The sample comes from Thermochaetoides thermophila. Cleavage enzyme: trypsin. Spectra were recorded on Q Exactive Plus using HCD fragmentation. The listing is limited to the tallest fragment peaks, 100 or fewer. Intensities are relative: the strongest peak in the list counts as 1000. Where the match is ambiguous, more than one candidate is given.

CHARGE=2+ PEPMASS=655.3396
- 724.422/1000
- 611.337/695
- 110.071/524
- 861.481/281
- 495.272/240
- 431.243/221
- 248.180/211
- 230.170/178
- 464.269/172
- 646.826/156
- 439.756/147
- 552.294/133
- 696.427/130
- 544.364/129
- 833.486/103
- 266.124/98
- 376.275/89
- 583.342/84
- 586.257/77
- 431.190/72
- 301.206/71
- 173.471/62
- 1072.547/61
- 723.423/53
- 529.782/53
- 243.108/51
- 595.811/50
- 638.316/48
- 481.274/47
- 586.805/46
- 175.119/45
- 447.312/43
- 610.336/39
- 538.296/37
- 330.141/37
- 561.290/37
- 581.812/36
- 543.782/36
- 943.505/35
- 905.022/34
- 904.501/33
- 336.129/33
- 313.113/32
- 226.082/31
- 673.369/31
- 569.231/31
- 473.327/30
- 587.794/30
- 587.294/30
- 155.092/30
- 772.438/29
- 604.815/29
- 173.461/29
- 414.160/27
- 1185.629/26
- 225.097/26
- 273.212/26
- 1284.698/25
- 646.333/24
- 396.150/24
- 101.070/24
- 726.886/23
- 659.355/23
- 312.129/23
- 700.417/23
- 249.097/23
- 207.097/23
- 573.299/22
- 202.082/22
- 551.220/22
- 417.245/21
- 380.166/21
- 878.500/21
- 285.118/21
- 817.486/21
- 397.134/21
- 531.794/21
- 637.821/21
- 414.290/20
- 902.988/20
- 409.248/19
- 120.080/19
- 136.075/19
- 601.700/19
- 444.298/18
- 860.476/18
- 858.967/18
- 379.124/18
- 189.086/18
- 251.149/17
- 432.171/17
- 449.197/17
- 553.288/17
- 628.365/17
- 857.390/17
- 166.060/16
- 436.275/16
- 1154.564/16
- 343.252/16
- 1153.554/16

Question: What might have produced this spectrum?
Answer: (tmt)-AYFIHQNST
Chance of being right: 0.99

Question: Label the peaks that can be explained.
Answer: y(2) (207.097), y(4) (449.197), y(5) (586.257), b(1) (301.206), b(2) (464.269), b(3) (611.337), b(4) (724.422), b(5) (861.481), b(5)++ (431.243), b(6)++ (495.272), b(7)++ (552.294), b(8)++ (595.811), y(2)-H2O (189.086), y(4)-H2O (431.190), y(4)-NH3 (432.171), y(5)-NH3 (569.231), y(5)-NH3++ (285.118), b(7)-NH3++ (543.782), b(8)-H2O++ (586.805), b(8)-NH3++ (587.294), a(1) (273.212), a(2) (436.275), a(3) (583.342), a(4) (696.427), a(5) (833.486), parent-H2O++ (646.333), parent-NH3++ (646.826), int NS (202.082), int QN (243.108), int IH (251.149), int HQ (266.124), int QNS-H2O (312.129), int QNS (330.141), int HQN (380.166), imm Q (101.070), imm H (110.071), imm F (120.080), imm Y (136.075), whole tag (230.170), b(8)-NH3++ M+1 (587.794)

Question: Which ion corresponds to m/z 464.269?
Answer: The peak at m/z 464.269 belongs to b(2), i.e. the first 2 residues (AY), charge 1+.